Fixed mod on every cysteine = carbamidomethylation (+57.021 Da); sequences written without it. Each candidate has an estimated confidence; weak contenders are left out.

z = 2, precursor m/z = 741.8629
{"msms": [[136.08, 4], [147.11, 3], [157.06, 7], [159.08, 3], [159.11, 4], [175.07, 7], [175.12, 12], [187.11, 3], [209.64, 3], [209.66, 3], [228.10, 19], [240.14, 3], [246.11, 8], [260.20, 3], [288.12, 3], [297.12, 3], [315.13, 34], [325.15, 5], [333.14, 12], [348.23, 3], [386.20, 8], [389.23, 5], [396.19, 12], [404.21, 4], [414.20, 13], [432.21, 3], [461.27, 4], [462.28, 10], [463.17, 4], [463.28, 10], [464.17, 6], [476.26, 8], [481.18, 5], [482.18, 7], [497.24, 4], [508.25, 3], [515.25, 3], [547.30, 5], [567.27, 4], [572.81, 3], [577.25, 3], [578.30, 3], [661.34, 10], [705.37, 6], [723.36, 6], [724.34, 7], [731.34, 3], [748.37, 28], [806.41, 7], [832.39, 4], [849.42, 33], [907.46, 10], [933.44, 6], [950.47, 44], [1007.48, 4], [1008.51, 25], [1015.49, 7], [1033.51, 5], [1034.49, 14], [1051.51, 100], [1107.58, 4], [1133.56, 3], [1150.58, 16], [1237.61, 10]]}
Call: SSASVTTTSNASGR[+0.9840]R 0.85 / SSASVTTTSNASGRR[+0.9840] 0.15
PTMs: citrullination on R14
Formula: C56H99N21O26
Monoisotopic mass: 1481.7070 Da
Backbone bonds with an ion: 12 of 14
From protein: Keratin, type I cytoskeletal 13 (KRT13, P13646)
Residues: 437-451
Taxon: Homo sapiens
Assigned peaks, assuming the first:
1051.51 y10
950.47 y9
315.13 b4-H2O
849.42 y8
748.37 y7
228.10 b3-H2O
1150.58 y11
1034.49 y10-NH3
414.20 b5-H2O
175.12 y1
333.14 b4
1237.61 y12
661.34 y6
476.26 y4
246.11 b3
175.07 b2
157.06 b2-H2O
933.44 y9-NH3
547.30 y5
389.23 y3
1033.51 y10-H2O
832.39 y8-NH3
404.21 a5
159.11 SV-CO internal
731.34 y7-NH3
432.21 b5
159.08 SA internal
187.11 SV internal
515.25 b6-H2O
1133.56 y11-NH3

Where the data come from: This one is from Homo sapiens. The fragmentation method was HCD.